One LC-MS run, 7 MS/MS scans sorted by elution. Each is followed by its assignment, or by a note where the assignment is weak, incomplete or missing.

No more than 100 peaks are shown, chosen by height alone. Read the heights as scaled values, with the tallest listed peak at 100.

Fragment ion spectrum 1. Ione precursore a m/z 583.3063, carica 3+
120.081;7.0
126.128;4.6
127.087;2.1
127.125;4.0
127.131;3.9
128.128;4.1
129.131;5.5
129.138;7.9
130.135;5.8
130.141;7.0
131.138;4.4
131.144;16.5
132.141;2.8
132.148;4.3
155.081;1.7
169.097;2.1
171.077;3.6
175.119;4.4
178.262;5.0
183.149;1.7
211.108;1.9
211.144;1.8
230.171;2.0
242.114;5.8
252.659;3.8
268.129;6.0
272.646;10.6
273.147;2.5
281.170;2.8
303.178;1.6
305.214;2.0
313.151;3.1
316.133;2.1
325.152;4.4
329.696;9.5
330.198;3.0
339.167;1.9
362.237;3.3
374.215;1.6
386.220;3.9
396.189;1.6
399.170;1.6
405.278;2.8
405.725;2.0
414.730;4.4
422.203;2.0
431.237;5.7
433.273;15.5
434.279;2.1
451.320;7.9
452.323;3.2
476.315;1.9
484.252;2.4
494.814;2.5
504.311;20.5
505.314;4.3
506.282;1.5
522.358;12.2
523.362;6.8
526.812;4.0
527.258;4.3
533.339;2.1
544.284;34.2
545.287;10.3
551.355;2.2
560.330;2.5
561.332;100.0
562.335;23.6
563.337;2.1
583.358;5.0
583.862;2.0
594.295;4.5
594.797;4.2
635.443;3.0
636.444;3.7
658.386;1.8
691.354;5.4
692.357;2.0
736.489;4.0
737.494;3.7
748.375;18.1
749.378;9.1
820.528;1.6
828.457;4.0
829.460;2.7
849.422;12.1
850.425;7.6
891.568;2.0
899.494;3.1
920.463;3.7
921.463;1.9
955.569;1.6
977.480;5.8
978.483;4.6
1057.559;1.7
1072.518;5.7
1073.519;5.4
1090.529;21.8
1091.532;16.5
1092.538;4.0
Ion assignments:
* 120.081 = immonium F
* 126.128 = reporter ion
* 127.087 = GP-CO internal
* 127.125 = reporter ion
* 127.131 = reporter ion
* 128.128 = reporter ion
* 129.131 = reporter ion
* 129.138 = reporter ion
* 130.135 = reporter ion
* 130.141 = reporter ion
* 131.138 = reporter ion
* 131.144 = reporter ion
* 132.141 = reporter ion
* 132.148 = reporter ion
* 155.081 = GP internal
* 171.077 = P[+15.9949]G internal
* 175.119 = y1
* 211.108 = PP[+15.9949] internal
* 242.114 = P[+15.9949]GA internal
* 268.129 = GPP[+15.9949] internal
* 272.646 = y6++
* 273.147 = y6++ iso1
* 303.178 = y3
* 305.214 = whole tag
* 313.151 = P[+15.9949]GAA internal
* 325.152 = GPP[+15.9949]G internal
* 339.167 = AGPP[+15.9949] internal
* 362.237 = b1
* 374.215 = y4
* 405.278 = a2
* 431.237 = y5
* 433.273 = b2
* 434.279 = b2 iso1
* 476.315 = a3
* 504.311 = b3
* 505.314 = b3 iso1
* 527.258 = y6-NH3
* 533.339 = a4
* 544.284 = y6
* 545.287 = y6 iso1
* 561.332 = b4
* 562.335 = b4 iso1
* 563.337 = b4 iso2
* 594.295 = y13++
* 594.797 = y13++ iso1
* 658.386 = b5
* 691.354 = y7
* 692.357 = y7 iso1
* 748.375 = y8
* 749.378 = y8 iso1
* 828.457 = b7
* 829.460 = b7 iso1
* 849.422 = y9
* 850.425 = y9 iso1
* 899.494 = b8
* 920.463 = y10
* 921.463 = y10 iso1
* 977.480 = y11
* 978.483 = y11 iso1
* 1057.559 = b10
* 1072.518 = y12-H2O
* 1073.519 = y12-H2O iso1
* 1090.529 = y12
* 1091.532 = y12 iso1
* 1092.538 = y12 iso2
Interpretation: [+304.2071]-GAAGPP[+15.9949]GATGFP[+15.9949]GAAGR
P(correct): 90%
Not ruled out: none

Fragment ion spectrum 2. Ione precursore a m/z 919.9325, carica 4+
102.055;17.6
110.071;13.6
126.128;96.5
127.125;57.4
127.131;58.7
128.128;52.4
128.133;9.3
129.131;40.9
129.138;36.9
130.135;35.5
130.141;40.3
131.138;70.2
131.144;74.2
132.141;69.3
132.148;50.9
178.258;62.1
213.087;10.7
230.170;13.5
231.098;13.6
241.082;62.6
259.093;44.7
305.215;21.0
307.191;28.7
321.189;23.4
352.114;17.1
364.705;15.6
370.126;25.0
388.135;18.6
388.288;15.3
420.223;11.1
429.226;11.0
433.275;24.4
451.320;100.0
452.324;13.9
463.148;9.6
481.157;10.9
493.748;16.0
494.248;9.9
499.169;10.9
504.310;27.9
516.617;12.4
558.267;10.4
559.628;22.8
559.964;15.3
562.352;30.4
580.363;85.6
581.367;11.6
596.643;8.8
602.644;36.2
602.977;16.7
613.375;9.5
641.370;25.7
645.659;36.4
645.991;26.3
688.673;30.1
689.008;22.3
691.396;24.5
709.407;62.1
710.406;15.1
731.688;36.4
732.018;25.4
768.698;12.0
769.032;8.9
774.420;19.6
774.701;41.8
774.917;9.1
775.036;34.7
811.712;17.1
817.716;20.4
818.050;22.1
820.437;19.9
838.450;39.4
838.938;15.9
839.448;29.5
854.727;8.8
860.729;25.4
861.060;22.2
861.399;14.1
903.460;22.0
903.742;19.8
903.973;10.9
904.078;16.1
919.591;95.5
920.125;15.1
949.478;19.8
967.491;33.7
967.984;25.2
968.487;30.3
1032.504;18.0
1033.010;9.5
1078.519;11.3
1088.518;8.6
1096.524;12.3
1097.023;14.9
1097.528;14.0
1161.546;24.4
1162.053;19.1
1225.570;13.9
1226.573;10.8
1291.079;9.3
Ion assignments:
* 102.055 = immonium E
* 110.071 = immonium H
* 126.128 = reporter ion
* 127.125 = reporter ion
* 127.131 = reporter ion
* 128.128 = reporter ion
* 128.133 = reporter ion
* 129.131 = reporter ion
* 129.138 = reporter ion
* 130.135 = reporter ion
* 130.141 = reporter ion
* 131.138 = reporter ion
* 131.144 = reporter ion
* 132.141 = reporter ion
* 132.148 = reporter ion
* 231.098 = EE-CO internal
* 241.082 = EE-H2O internal
* 259.093 = EE internal
* 305.215 = whole tag
* 321.189 = b3++
* 364.705 = b4++
* 370.126 = EEE-H2O internal
* 388.135 = EEE internal
* 420.223 = b5-H2O++
* 429.226 = b5++
* 433.275 = b1
* 451.320 = y1
* 452.324 = y1 iso1
* 493.748 = b6++
* 494.248 = b6++ iso1
* 504.310 = b2
* 516.617 = b8+++
* 558.267 = b7++
* 559.628 = b9+++
* 559.964 = b9+++ iso1
* 562.352 = y2-H2O
* 580.363 = y2
* 581.367 = y2 iso1
* 602.644 = b10+++
* 602.977 = b10+++ iso1
* 613.375 = a3
* 641.370 = b3
* 645.659 = b11+++
* 645.991 = b11+++ iso1
* 688.673 = b12+++
* 689.008 = b12+++ iso1
* 691.396 = y3-H2O
* 709.407 = y3
* 710.406 = y3 iso1
* 731.688 = b13+++
* 732.018 = b13+++ iso1
* 774.420 = b8++
* 774.701 = b14+++
* 774.917 = b8++ iso1
* 775.036 = b14+++ iso1
* 817.716 = b15+++
* 818.050 = b15+++ iso1
* 820.437 = y4-H2O
* 838.450 = y4
* 838.938 = b9++
* 839.448 = y4 iso1
* 860.729 = b16+++
* 861.060 = b16+++ iso1
* 861.399 = b16+++ iso2
* 903.460 = b10++
* 903.742 = b17+++
* 904.078 = b17+++ iso1
* 949.478 = y5-H2O
* 967.491 = y5
* 968.487 = y5 iso1
* 1032.504 = b12++
* 1033.010 = b12++ iso1
* 1078.519 = y6-H2O
* 1088.518 = b13-NH3++
* 1096.524 = y6
* 1097.528 = y6 iso1
* 1161.546 = b14++
* 1162.053 = b14++ iso1
* 1225.570 = y7
* 1226.573 = y7 iso1
Interpretation: [+304.2071]-QAHSEEEK[+304.2071]EEEEEEEEEEEEEK[+304.2071] via the M+1 peak
P(correct): 99%
Not ruled out: none

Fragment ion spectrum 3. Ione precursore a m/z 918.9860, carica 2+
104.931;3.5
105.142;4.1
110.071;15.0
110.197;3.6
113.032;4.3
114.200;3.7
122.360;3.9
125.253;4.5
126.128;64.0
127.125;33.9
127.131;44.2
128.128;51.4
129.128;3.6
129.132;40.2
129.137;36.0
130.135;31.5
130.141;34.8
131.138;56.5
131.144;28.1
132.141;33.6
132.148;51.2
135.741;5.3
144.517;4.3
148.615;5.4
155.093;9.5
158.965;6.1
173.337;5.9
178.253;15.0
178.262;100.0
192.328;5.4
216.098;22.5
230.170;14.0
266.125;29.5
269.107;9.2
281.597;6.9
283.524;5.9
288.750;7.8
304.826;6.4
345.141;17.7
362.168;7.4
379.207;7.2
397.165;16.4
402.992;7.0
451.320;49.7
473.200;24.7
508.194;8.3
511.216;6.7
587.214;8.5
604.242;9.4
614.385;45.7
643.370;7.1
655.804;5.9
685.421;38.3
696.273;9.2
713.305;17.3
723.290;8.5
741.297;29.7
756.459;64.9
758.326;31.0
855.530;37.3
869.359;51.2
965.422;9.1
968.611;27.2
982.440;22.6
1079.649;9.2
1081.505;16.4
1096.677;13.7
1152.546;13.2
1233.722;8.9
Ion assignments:
* 110.071 = immonium H
* 126.128 = reporter ion
* 127.125 = reporter ion
* 127.131 = reporter ion
* 128.128 = reporter ion
* 129.128 = reporter ion
* 129.132 = reporter ion
* 129.137 = reporter ion
* 130.135 = reporter ion
* 130.141 = reporter ion
* 131.138 = reporter ion
* 131.144 = reporter ion
* 132.141 = reporter ion
* 132.148 = reporter ion
* 216.098 = b2
* 266.125 = HQ internal
* 269.107 = MH internal
* 345.141 = b3
* 379.207 = HQL internal
* 397.165 = QMH internal
* 451.320 = y1
* 473.200 = b4
* 587.214 = b5-NH3
* 604.242 = b5
* 614.385 = y2
* 685.421 = y3
* 713.305 = a6
* 723.290 = b6-H2O
* 741.297 = b6
* 756.459 = y4
* 855.530 = y5
* 869.359 = b7
* 965.422 = b8-NH3
* 968.611 = y6
* 982.440 = b8
* 1079.649 = y7-NH3
* 1081.505 = b9
* 1096.677 = y7
* 1152.546 = b10
* 1233.722 = y8
Interpretation: TNEQMHQLVAAYK[+304.2071]
P(correct): 99%
Not ruled out: none

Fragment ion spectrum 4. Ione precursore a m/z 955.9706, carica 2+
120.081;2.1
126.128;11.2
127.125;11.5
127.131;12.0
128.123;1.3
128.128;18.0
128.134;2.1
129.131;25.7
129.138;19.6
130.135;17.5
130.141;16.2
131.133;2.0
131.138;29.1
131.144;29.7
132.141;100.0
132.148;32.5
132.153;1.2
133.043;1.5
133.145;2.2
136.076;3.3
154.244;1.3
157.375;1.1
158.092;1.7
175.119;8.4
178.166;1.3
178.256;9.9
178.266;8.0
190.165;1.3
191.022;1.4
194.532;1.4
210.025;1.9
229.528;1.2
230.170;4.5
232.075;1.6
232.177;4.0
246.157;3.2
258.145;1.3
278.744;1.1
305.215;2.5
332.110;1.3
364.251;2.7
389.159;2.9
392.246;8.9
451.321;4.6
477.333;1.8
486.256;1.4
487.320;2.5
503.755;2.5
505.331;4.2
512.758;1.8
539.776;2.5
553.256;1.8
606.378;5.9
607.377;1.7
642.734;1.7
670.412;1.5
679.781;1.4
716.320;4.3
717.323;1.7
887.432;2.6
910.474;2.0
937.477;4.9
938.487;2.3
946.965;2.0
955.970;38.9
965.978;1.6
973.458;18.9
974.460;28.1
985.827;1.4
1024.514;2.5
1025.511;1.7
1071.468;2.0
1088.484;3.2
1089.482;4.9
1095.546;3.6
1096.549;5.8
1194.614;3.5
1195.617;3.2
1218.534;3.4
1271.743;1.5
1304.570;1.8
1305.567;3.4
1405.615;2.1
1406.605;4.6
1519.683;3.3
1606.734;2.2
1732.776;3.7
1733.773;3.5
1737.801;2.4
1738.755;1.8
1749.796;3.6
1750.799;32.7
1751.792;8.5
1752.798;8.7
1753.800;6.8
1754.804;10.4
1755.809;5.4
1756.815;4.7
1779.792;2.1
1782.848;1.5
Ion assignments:
* 120.081 = immonium F
* 126.128 = reporter ion
* 127.125 = reporter ion
* 127.131 = reporter ion
* 128.123 = reporter ion
* 128.128 = reporter ion
* 128.134 = reporter ion
* 129.131 = reporter ion
* 129.138 = reporter ion
* 130.135 = reporter ion
* 130.141 = reporter ion
* 131.133 = reporter ion
* 131.138 = reporter ion
* 131.144 = reporter ion
* 132.141 = reporter ion
* 132.148 = reporter ion
* 132.153 = reporter ion
* 133.043 = immonium C(cam)
* 133.145 = reporter ion
* 136.076 = immonium Y
* 158.092 = y1-NH3
* 175.119 = y1
* 246.157 = y2
* 258.145 = SAV internal
* 305.215 = whole tag
* 332.110 = SED internal
* 364.251 = a1
* 389.159 = y3-NH3
* 392.246 = b1
* 477.333 = a2
* 487.320 = b2-H2O
* 505.331 = b2
* 553.256 = y4
* 606.378 = b3
* 607.377 = b3 iso1
* 716.320 = y5
* 717.323 = y5 iso1
* 937.477 = b6
* 938.487 = b6 iso1
* 946.965 = prec-NH3++
* 973.458 = y8
* 974.460 = y8 iso1
* 1024.514 = b7
* 1025.511 = b7 iso1
* 1088.484 = y9
* 1089.482 = y9 iso1
* 1095.546 = b8
* 1096.549 = b8 iso1
* 1194.614 = b9
* 1195.617 = b9 iso1
* 1304.570 = y11
* 1305.567 = y11 iso1
* 1405.615 = y12
Interpretation: [+304.2071]-SLTSEDSAVYFC[+57.0215]AR via the M+1 peak
P(correct): 99%
Not ruled out: none

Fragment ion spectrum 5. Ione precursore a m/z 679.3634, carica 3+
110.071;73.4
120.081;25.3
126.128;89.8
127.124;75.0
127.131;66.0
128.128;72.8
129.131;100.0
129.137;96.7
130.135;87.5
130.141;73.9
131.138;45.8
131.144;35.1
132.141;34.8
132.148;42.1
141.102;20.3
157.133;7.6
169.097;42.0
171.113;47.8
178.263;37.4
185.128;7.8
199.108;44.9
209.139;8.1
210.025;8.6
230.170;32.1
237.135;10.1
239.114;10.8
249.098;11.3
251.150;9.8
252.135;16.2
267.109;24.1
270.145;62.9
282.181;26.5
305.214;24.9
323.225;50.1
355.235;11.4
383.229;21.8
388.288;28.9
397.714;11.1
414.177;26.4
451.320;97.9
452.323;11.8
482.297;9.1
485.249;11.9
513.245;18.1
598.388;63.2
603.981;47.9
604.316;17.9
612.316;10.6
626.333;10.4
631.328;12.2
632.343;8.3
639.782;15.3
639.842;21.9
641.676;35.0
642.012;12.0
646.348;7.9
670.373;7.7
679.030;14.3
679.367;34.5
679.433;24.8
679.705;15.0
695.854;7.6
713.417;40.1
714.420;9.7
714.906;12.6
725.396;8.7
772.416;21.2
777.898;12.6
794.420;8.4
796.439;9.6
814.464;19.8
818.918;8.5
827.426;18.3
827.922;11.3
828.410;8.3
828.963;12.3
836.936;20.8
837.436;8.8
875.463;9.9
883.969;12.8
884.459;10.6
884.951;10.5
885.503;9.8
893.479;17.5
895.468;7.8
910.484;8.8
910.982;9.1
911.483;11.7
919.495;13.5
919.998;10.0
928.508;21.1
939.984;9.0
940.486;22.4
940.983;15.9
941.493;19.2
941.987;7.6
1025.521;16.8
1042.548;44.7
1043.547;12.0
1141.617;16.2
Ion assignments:
* 110.071 = immonium H
* 120.081 = immonium F
* 126.128 = reporter ion
* 127.124 = reporter ion
* 127.131 = reporter ion
* 128.128 = reporter ion
* 129.131 = reporter ion
* 129.137 = reporter ion
* 130.135 = reporter ion
* 130.141 = reporter ion
* 131.138 = reporter ion
* 131.144 = reporter ion
* 132.141 = reporter ion
* 132.148 = reporter ion
* 141.102 = PA-CO internal
* 157.133 = AL-CO internal
* 169.097 = PA internal
* 171.113 = a2
* 185.128 = AL internal
* 199.108 = b2
* 209.139 = HV-CO internal
* 237.135 = HV internal
* 239.114 = EH-CO internal
* 249.098 = EH-H2O internal
* 252.135 = b3-H2O
* 267.109 = EH internal
* 270.145 = b3
* 282.181 = PAL internal
* 305.214 = whole tag
* 355.235 = a4
* 383.229 = b4
* 414.177 = FEH internal
* 451.320 = y1
* 452.323 = y1 iso1
* 482.297 = b5
* 513.245 = VFEH internal
* 598.388 = y2
* 631.328 = y8-NH3++
* 639.842 = y8++
* 679.367 = prec+++
* 679.705 = prec+++ iso1
* 695.854 = y9-NH3++
* 713.417 = y3
* 714.420 = y3 iso1
* 777.898 = y10++
* 814.464 = y4
* 818.918 = y11-NH3++
* 827.426 = y11++
* 827.922 = y11++ iso1
* 875.463 = y12-NH3++
* 883.969 = y12++
* 895.468 = b8
* 911.483 = y5-NH3
* 919.495 = y13++
* 919.998 = y13++ iso1
* 928.508 = y5
* 1025.521 = y6-NH3
* 1042.548 = y6
* 1043.547 = y6 iso1
* 1141.617 = y7
Interpretation: TPALVFEHVNNTDFK[+304.2071]
P(correct): 99%
Not ruled out: none

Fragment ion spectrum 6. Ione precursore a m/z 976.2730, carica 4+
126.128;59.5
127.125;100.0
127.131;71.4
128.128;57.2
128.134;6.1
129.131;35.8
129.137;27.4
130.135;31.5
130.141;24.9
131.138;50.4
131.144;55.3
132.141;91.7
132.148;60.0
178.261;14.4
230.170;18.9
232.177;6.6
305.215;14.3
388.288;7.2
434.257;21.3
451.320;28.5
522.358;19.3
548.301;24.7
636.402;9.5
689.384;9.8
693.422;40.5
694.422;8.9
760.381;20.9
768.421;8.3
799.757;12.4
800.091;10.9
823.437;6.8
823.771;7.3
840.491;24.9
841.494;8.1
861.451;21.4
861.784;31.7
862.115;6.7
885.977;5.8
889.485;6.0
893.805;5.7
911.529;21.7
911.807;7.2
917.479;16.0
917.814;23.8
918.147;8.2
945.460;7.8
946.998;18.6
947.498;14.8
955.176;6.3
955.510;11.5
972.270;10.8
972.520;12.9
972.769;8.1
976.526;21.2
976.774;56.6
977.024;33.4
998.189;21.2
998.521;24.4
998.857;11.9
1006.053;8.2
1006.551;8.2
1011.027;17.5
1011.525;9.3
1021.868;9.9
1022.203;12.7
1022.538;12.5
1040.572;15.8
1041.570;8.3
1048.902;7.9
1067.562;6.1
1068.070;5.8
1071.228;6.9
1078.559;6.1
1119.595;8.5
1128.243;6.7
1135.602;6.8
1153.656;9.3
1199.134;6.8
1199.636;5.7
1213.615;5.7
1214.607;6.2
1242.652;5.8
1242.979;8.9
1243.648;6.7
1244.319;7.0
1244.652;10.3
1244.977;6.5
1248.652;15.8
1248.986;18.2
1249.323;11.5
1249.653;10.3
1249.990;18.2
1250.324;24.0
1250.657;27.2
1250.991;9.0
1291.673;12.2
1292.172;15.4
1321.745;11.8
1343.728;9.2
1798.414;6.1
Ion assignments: nothing assigned
Interpretation: unassigned

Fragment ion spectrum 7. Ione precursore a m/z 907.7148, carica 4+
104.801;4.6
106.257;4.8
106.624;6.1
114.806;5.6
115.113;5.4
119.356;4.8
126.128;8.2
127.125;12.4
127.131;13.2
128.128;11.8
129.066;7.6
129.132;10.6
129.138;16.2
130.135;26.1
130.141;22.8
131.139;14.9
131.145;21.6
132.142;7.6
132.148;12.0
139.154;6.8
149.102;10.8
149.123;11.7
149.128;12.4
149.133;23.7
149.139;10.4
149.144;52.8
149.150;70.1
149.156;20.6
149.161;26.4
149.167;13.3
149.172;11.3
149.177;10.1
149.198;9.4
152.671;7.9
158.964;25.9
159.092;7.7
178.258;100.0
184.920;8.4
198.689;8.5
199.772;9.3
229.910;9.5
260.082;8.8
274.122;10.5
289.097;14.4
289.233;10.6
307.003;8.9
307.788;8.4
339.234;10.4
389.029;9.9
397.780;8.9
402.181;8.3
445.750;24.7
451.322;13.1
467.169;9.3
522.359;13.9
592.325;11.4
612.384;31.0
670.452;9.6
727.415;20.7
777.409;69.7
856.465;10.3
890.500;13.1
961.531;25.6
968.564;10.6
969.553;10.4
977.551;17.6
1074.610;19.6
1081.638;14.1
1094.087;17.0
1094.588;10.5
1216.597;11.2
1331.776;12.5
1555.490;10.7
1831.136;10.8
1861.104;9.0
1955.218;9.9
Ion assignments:
* 126.128 = reporter ion
* 127.125 = reporter ion
* 127.131 = reporter ion
* 128.128 = reporter ion
* 129.132 = reporter ion
* 129.138 = reporter ion
* 130.135 = reporter ion
* 130.141 = reporter ion
* 131.139 = reporter ion
* 131.145 = reporter ion
* 132.142 = reporter ion
* 132.148 = reporter ion
* 159.092 = immonium W
* 402.181 = IC[+57.0215]Q internal
* 592.325 = b3
* 612.384 = y6
* 727.415 = y7
* 777.409 = b5
* 890.500 = b6
* 961.531 = b7
* 968.564 = y9
* 1074.610 = b8
* 1081.638 = y10
* 1331.776 = y12
Interpretation: [+304.2071]-ETGANLAIC[+57.0215]QWGFDDEANHLLLQN[+0.9840]GLPAVR
P(correct): 90%
Not ruled out: none

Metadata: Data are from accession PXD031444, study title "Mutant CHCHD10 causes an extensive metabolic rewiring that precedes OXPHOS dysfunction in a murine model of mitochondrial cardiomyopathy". This one is from Mus musculus. Heart tissue was minced, homogenized and lysed in 9 M urea, 50 mM Tris pH 8 with phosphatase and protease inhibitors. LC-MS/MS was run on an Orbitrap Fusion Lumos. The sample: material: heart. Digestion enzyme: trypsin. Instrument and fragmentation method: Orbitrap Fusion Lumos, HCD.